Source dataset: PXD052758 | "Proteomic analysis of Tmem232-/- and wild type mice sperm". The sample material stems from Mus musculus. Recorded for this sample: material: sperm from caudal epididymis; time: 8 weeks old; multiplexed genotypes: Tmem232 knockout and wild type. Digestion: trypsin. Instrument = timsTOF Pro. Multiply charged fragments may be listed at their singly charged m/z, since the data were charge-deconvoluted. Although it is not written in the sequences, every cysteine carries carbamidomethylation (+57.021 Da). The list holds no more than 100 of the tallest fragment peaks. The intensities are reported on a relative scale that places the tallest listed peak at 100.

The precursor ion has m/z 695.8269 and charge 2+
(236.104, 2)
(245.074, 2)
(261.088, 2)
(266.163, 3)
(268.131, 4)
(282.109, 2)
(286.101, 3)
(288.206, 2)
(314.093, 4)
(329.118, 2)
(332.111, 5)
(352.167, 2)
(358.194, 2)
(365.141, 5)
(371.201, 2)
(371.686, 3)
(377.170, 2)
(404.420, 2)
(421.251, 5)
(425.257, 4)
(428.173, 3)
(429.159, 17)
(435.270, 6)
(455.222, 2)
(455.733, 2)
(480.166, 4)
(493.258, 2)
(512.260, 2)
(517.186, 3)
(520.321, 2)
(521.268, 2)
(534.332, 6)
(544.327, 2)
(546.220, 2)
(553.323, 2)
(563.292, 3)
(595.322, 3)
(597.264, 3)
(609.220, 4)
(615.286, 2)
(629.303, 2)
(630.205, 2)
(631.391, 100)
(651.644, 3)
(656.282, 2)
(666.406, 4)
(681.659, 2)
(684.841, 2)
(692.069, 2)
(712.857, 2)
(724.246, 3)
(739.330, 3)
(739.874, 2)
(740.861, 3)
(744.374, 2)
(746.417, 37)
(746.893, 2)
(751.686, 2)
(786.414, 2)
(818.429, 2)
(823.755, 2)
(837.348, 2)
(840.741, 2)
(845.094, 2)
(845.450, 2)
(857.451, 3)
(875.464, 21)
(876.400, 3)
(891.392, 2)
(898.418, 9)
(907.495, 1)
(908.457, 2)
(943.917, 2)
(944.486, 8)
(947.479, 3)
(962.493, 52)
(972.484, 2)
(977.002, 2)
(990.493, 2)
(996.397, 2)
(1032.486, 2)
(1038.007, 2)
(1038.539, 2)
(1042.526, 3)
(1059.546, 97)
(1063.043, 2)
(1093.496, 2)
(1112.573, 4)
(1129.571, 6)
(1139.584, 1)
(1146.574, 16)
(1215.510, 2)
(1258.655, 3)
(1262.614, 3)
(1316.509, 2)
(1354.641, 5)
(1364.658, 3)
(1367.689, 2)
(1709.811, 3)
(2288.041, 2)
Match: EDSPSEDPVFLR
Probability correct: 0.99
Formula: C60H91N15O23
Explained intensity: 64%
Taxon: Mus musculus
Order taken from the database: E1-D2, L11-R12
Peak annotations: 631.391 -> y5 | 1059.546 -> y9 | 962.493 -> y8 | 746.417 -> y6 | 875.464 -> y7 | 429.159 -> b4 | 1146.574 -> y10 | 944.486 -> y8-H2O | 435.270 -> y3 | 534.332 -> y4 | 332.111 -> b3 | 314.093 -> b3-H2O | 857.451 -> y7-H2O | 1042.526 -> y9-NH3 | 521.268 -> y9-H2O++ | 288.206 -> y2 | 245.074 -> b2